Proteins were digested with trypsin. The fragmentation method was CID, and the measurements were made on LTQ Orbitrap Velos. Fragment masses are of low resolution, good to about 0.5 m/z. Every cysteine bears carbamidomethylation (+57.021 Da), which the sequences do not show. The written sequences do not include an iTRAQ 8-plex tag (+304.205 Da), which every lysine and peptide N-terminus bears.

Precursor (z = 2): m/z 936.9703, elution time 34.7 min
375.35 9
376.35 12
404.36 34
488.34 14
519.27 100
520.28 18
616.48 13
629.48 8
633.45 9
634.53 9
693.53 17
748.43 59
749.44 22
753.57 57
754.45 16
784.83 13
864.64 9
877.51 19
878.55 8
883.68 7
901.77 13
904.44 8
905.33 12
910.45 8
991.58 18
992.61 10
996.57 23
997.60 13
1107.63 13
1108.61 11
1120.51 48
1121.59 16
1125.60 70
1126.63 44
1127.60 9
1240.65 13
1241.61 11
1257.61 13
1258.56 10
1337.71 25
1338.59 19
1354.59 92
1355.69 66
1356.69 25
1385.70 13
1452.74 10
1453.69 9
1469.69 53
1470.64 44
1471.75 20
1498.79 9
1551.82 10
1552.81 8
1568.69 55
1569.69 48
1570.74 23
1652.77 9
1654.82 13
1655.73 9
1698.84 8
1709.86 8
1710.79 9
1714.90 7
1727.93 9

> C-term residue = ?
The residue is arginine (R).

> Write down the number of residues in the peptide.
The peptide is 13 residues long.

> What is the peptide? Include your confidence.
VDNDENEHQLSLR (0.99)

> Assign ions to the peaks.
| m/z | ion |
|---|---|
| 375.35 | y3 |
| 376.35 | a1 |
| 404.36 | b1 |
| 488.34 | y4 |
| 519.27 | b2 |
| 520.28 | b2 M+1 |
| 616.48 | y5 |
| 629.48 | b8++ |
| 633.45 | b3 |
| 693.53 | b9++ |
| 748.43 | b4 |
| 749.44 | b4 M+1 |
| 753.57 | y6 |
| 754.45 | y6 M+1 |
| 877.51 | b5 |
| 878.55 | b5 M+1 |
| 991.58 | b6 |
| 992.61 | b6 M+1 |
| 996.57 | y8 |
| 997.60 | y8 M+1 |
| 1107.63 | y9-H2O |
| 1120.51 | b7 |
| 1121.59 | b7 M+1 |
| 1125.60 | y9 |
| 1126.63 | y9 M+1 |
| 1240.65 | y10 |
| 1241.61 | y10 M+1 |
| 1257.61 | b8 |
| 1258.56 | b8 M+1 |
| 1337.71 | y11-NH3 |
| 1338.59 | y11-NH3 M+1 |
| 1354.59 | y11 |
| 1355.69 | y11 M+1 |
| 1385.70 | b9 |
| 1452.74 | y12-NH3 |
| 1453.69 | y12-NH3 M+1 |
| 1469.69 | y12 |
| 1470.64 | y12 M+1 |
| 1498.79 | b10 |
| 1698.84 | b12 |

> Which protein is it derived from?
Nucleophosmin (Npm1, P13084, Rattus norvegicus), residues 33 to 45 (other genes whose proteins hold it: 1).

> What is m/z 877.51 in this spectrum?
Ion b5 is the peak at m/z 877.51: the first 5 residues (VDNDE), charge 1+.

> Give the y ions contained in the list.
y3, y4, y5, y6, y8, y9, y10, y11 and y12.

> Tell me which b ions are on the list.
b1, b2, b3, b4, b5, b6, b7, b8, b9, b10 and b12.